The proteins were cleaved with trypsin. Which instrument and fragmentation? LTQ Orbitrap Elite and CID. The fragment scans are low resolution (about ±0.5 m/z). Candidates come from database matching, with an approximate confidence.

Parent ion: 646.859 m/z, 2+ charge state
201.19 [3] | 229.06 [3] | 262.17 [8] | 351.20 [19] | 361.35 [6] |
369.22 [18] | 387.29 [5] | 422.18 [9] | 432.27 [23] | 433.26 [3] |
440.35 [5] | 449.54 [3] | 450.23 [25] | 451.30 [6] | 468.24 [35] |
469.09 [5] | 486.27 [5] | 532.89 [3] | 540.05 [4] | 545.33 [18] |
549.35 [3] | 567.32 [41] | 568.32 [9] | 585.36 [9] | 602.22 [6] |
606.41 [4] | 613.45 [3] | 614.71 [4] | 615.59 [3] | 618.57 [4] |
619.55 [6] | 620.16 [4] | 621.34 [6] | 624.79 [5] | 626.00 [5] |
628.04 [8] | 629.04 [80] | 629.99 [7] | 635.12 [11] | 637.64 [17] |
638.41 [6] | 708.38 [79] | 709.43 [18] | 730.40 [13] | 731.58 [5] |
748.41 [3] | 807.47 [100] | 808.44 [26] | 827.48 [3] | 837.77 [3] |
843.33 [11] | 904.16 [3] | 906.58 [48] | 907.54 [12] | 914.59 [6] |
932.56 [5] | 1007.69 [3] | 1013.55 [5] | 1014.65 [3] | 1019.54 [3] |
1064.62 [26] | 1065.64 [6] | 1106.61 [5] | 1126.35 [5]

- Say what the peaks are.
  * 201.19 = a2
* 229.06 = b2
* 262.17 = y2
* 361.35 = y3
* 369.22 = b4-H2O
* 387.29 = b4
* 432.27 = y4
* 433.26 = y4 M+1
* 468.24 = b5-H2O
* 469.09 = b5-H2O M+1
* 486.27 = b5
* 532.89 = y10^2
* 545.33 = y5
* 567.32 = b6-H2O
* 568.32 = b6-H2O M+1
* 585.36 = b6
* 637.64 = p-H2O^2
* 708.38 = y6
* 709.43 = y6 M+1
* 730.40 = b7-H2O
* 731.58 = b7-H2O M+1
* 748.41 = b7
* 807.47 = y7
* 808.44 = y7 M+1
* 843.33 = b8-H2O
* 906.58 = y8
* 907.54 = y8 M+1
* 914.59 = b9-H2O
* 932.56 = b9
* 1007.69 = y9
* 1013.55 = b10-H2O
* 1014.65 = b10-H2O M+1
* 1064.62 = y10
* 1065.64 = y10 M+1

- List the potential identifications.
  EVGTVVYIAVDK (firm, 99%)

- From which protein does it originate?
  K/Mg/Cd/Cu/Zn/Na/Ca/Na/H-transporting P-type ATPase (cadA, A0AB74R2C8), residues 596 to 607; number of other genes with the same peptide: 1.